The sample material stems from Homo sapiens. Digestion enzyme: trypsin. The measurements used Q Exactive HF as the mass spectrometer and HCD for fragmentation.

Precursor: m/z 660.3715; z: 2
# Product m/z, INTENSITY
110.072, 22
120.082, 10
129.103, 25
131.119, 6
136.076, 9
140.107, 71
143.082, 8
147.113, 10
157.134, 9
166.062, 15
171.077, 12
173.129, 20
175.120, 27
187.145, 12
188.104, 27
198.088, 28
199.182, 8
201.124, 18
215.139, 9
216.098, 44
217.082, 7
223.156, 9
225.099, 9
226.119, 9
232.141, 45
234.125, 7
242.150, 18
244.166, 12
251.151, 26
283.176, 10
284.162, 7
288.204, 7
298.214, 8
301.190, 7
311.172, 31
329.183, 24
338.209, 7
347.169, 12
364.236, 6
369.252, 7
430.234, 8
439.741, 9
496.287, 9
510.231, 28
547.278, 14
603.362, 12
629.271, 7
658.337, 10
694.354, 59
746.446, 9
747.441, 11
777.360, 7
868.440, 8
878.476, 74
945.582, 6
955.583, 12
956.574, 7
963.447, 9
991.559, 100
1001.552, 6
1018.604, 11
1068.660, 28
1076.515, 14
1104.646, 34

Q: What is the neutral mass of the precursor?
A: 1318.728 Da, from (m/z − 1.00728) × 2.

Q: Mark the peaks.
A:
mz,ion
175.120,y1
232.141,y2
347.169,y3
510.231,y4
694.354,y5
878.476,y6
439.741,y6²⁺
991.559,y7
496.287,y7²⁺
1104.646,y8
216.098,b2
329.183,b3
198.088,b2-H2O
311.172,b3-H2O
188.104,a2
301.190,a3
187.145,internal-TI-CO
215.139,internal-TI
298.214,internal-LK(prop)
369.252,internal-K(prop)K(prop)
136.076,imm Y

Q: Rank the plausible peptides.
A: NTILK(prop)K(prop)YDGR
Reliability: probable

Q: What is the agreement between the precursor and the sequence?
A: The deviation from the calculated m/z of 660.3695 is +3.0 ppm.